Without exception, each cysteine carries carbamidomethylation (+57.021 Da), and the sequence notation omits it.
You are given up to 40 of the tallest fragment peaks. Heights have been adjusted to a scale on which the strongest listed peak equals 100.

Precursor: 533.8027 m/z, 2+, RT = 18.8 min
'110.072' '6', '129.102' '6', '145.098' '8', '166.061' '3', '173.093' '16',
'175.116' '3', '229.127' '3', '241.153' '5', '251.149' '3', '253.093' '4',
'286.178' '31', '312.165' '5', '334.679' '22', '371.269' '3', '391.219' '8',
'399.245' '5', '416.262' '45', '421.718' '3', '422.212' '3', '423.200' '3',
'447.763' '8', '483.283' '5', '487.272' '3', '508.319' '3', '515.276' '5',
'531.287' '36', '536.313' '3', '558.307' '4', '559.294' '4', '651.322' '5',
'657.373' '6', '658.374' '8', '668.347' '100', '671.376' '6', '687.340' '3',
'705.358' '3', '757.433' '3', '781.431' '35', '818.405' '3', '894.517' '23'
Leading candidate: TALIHDGLAR - near certain, 99%
Mods: none | Formula: C46H79N15O14 | Calculated mass: 1065.5931 Da | Backbone bonds with an ion: 7 of 9 | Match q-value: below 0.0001 | Residues the ladder does not order: G7-A9
Peak assignments: 175.116 (y1); 416.262 (y4); 531.287 (y5); 668.347 (y6); 334.679 (y6 2+); 781.431 (y7); 391.219 (y7 2+); 894.517 (y8); 447.763 (y8 2+); 483.283 (y9 2+); 173.093 (b2); 286.178 (b3); 536.313 (b5); 229.127 (y2-NH3); 651.322 (y6-NH3); 145.098 (a2); 251.149 (internal-IH); 253.093 (internal-HD); 423.200 (internal-IHDG); 110.072 (imm(H))

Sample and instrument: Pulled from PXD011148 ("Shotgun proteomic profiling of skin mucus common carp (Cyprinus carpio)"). Material from Cyprinus carpio was analysed. Proteins were cut into peptides with trypsin. Mass spectrometer used: TripleTOF 5600.